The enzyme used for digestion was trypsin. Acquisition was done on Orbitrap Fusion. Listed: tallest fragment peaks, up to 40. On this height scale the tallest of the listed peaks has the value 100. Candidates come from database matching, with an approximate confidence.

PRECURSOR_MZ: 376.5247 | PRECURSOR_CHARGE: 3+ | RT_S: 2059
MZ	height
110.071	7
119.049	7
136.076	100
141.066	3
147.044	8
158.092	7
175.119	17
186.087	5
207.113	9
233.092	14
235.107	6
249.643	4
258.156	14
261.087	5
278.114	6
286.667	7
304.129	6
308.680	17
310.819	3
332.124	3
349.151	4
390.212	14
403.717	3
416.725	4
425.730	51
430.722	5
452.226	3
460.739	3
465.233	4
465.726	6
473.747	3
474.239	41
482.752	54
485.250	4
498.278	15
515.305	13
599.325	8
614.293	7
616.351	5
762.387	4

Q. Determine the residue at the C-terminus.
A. Arginine (R).

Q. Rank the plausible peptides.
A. YNAYTPSRR (prob. 99%)

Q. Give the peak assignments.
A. Imm-Y (136.08), y1-NH3 (158.09), y1 (175.12), int(NA) (186.09), int(AY-CO) (207.11), int(AY) (235.11), y4-NH3^2+ (249.64), y4^2+ (258.16), b2-NH3 (261.09), b2 (278.11), y5^2+ (308.68), b3-NH3 (332.12), b3 (349.15), y6^2+ (390.21), y7-H2O^2+ (416.73), y7^2+ (425.73), y8-H2O^2+ (473.75), y8-NH3^2+ (474.24), y8^2+ (482.75), y4-NH3 (498.28), y4 (515.31), y5-NH3 (599.33), y5 (616.35), y6-NH3 (762.39)

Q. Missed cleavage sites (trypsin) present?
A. The missed-cleavage count is 1, with no cut after R8.

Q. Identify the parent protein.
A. Large ribosomal subunit protein uL2 (rplB, A0A3E2V8H8, Enterocloster citroniae), residues 6 to 14 (other genes whose proteins hold it: 1).